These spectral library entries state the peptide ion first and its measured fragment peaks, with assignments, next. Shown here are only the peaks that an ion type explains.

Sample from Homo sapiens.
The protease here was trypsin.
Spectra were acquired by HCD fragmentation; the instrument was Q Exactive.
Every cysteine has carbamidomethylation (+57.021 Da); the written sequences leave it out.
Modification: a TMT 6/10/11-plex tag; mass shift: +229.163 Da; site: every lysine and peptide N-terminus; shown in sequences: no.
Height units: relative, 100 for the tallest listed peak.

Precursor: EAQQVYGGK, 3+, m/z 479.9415
136.076 <59> (imm. Y)
221.092 <2> (internal YG)
230.170 <46> (tag ion)
331.218 <6> (a1)
359.212 <31> (b1)
376.275 <23> (y1)
402.256 <10> (a2)
412.239 <9> (b2-H2O)
430.250 <59> (b2)
433.297 <25> (y2)
490.319 <100> (y3)
530.313 <13> (a3)
541.284 <2> (b3-NH3)
558.308 <79> (b3)
653.382 <53> (y4)
658.371 <23> (a4)
669.340 <2> (b4-NH3)
686.367 <67> (b4)
752.450 <7> (y5)
785.436 <7> (b5)
Conf.: near certain

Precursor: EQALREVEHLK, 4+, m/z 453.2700
230.170 <36> (tag ion)
249.098 <2> (internal EH-H2O)
267.108 <2> (internal EH)
313.713 <5> (y3++)
331.217 <1> (a1)
359.212 <8> (b1)
359.248 <4> (y1-NH3)
376.276 <100> (y1)
414.250 <9> (b5++)
441.240 <5> (b9+++)
449.018 <2> (precursor-NH3++++)
459.276 <1> (a2)
478.771 <19> (b6++)
483.286 <2> (y6-H2O++)
487.271 <14> (b2)
489.360 <64> (y2)
528.309 <12> (b7++)
530.314 <2> (a3)
541.281 <1> (b3-NH3)
558.309 <11> (b3)
561.829 <2> (y7-NH3++)
562.329 <2> (y7-NH3++ M+1)
592.827 <69> (b8++)
626.421 <4> (y3)
661.357 <11> (b9++)
671.394 <4> (b4)
810.470 <2> (b5-NH3)
939.516 <4> (b6-NH3)
1184.645 <4> (b8)
Conf.: near certain